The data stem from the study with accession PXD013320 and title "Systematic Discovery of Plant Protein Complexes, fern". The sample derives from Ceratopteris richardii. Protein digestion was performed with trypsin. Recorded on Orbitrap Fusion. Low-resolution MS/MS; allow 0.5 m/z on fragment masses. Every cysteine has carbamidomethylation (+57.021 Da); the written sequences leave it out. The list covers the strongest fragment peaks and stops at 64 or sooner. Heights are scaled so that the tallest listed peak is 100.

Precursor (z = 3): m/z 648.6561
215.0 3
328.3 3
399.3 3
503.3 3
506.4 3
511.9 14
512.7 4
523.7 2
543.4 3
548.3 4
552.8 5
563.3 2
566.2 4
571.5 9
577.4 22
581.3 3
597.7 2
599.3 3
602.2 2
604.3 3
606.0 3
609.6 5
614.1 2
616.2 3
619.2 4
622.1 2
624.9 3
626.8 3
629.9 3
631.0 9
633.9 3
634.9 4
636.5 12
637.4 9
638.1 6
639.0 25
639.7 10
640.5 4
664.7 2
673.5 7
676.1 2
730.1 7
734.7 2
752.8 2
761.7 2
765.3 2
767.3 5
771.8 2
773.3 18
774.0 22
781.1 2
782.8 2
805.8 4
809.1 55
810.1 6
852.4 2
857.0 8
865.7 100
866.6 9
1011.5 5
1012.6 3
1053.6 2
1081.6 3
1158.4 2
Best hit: DVLASLQSENEQKPEEK (0.99)
Formula: C81H134N22O33
Monoisotopic mass: 1942.9484 Da
Precursor error: -1.0 ppm
Backbone bonds with an ion: 5 of 16
Organism: Ceratopteris richardii
Measured neutral mass: 1942.946 Da
Residues the ladder does not order: D1-V2, Q7-K17
Peak labels: b2 215.0; b3 328.3; b4 399.3; y15-H2O(3+) or a6 571.5; y15(3+) 577.4; b6-H2O 581.3; b6 599.3; y11(2+) 673.5; y12(2+) 730.1; y13(2+) 773.3; y14(2+) 809.1; y15(2+) 865.7